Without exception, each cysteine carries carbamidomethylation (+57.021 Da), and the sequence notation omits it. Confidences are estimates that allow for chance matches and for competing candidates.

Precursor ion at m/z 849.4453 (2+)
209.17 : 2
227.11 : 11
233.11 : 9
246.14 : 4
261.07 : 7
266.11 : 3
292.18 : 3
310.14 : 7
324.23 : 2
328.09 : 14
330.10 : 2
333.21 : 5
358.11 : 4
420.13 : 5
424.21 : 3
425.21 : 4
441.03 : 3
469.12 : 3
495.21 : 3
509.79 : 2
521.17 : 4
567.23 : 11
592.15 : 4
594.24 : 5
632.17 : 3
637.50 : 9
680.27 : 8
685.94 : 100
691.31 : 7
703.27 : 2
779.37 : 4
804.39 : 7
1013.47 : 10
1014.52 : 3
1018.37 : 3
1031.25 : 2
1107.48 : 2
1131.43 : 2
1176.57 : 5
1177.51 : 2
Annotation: y2+ = 246.14, y3+ = 333.21, y4+ = 420.13, y5+ = 567.23, y6+ = 680.27, y7+ = 779.37, y9+ = 1013.47, y10+ = 1176.57, y11++ = 637.50, y12++ = 685.94, b3+ = 328.09, b4+ = 425.21, b9+ = 1018.37, b10+ = 1131.43, b3-H2O+ = 310.14, y9+ M+1 = 1014.52, y10+ M+1 = 1177.51
Call: TPEPPYYAVIFSSVK
Estimated probability: 0.99
Modifications: none; Formula: C82H120N16O23; Intensity explained: 68%; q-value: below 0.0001; From protein: Uncharacterized protein YqjZ (yqjZ, P54563); Residues: 8-22; Protein's organism: Bacillus subtilis; Measured neutral mass: 1696.876 Da

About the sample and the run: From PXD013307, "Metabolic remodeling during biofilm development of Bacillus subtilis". The sample analysed here came from Bacillus subtilis subsp. subtilis NCIB 3610 = ATCC 6051 = DSM 10. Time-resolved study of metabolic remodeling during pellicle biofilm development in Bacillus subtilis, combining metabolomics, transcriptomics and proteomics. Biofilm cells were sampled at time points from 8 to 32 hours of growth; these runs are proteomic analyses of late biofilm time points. Recorded for this sample: strain: NCIB 3610; material: pellicle biofilm cells; time: 28 h. Enzyme: trypsin. Fragmentation by HCD. The fragment scans are low resolution (about ±0.5 m/z).